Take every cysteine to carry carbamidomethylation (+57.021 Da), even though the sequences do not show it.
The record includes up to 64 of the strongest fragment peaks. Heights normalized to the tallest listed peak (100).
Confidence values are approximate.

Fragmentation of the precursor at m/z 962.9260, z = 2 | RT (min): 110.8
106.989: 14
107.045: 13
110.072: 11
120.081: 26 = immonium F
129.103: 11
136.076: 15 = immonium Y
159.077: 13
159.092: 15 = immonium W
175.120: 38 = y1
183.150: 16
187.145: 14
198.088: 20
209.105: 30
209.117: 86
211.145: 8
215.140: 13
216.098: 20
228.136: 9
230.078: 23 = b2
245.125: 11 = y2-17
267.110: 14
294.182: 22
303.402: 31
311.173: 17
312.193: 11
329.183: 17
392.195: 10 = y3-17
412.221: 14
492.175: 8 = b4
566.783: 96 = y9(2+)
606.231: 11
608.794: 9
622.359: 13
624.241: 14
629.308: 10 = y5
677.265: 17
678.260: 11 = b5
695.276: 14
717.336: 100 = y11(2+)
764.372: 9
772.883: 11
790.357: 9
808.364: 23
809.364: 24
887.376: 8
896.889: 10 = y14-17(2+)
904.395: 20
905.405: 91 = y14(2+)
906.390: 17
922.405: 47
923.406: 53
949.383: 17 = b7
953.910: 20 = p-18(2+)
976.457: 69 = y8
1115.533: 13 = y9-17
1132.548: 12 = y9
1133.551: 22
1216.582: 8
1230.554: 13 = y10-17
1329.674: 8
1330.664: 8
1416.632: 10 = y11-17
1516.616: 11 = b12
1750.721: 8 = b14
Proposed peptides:
* DNFDWDRPSYGYFSR - 0.90
Mods: none
Monoisotopic mass: 1923.8176 Da
Precursor error: +10.3 ppm
Share of listed intensity explained: 46%
Bonds covered: 9 of 14
Observed mass: 1923.837 Da
Order not fixed by the main ion series: F3-D4, P8-Y10, G11-Y12, F13-S14

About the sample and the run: The sample is from Drosophila melanogaster. Proteolysis was carried out with trypsin. Fragmentation method: HCD.